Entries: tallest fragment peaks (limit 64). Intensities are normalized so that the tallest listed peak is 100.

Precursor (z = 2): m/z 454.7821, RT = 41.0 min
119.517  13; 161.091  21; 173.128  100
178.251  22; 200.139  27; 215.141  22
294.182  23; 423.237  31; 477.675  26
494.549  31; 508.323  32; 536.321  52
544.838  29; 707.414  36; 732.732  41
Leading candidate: ALTHIIVAA
Confidence: 0.80
Peak labels: 161.091 y2 +AA, 423.237 b4, 536.321 b5 +I, 508.323 a5

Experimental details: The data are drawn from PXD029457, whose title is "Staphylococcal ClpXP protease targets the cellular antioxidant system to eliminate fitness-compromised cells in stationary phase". The biological source of the sample is Staphylococcus aureus. Proteolytic enzyme: trypsin. The instrument was Orbitrap Fusion Lumos.